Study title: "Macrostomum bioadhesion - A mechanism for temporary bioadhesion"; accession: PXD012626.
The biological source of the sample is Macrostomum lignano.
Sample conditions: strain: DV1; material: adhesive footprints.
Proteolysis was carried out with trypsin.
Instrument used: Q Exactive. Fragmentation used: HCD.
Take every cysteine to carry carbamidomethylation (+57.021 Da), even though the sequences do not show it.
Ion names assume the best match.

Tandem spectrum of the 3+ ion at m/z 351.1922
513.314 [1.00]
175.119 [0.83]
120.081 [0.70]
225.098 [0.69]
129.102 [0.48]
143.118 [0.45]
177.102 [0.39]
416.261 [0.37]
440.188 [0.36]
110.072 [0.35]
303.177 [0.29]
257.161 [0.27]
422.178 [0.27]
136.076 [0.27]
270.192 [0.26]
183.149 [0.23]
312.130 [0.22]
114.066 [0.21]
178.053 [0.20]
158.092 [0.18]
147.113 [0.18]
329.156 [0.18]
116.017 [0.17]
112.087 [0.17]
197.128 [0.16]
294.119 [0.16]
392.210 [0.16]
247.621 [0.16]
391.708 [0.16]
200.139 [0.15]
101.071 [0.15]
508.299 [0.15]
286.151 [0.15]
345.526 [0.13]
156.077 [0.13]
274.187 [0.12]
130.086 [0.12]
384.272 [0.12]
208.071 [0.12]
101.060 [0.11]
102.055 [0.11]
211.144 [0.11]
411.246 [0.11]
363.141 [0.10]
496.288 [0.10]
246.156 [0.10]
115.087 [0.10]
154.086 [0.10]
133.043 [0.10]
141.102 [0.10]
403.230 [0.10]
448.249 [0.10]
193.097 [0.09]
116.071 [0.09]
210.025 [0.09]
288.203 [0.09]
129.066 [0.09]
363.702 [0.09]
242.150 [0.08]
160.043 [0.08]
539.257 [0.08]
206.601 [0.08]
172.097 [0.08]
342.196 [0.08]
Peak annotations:
ion	m/z
imm. Q	101.071
imm. H	110.072
imm. R-NH3	112.087
y1-NH3	158.092
y1	175.119
PL-CO internal	183.149
VP internal	197.128
PL internal	211.144
b2	225.098
LQ internal	242.150
y4^2	257.161
y2-NH3	286.151
b3-H2O	294.119
y2	303.177
b3	312.130
y3	416.261
b4-H2O	422.178
b4	440.188
y4-NH3	496.288
y4	513.314
b5	539.257
Rank 1: SHSQVPLQR [high]
Formula: C44H74N16O14
Theoretical neutral mass: 1050.5570 Da
Observed mass: 1050.555 Da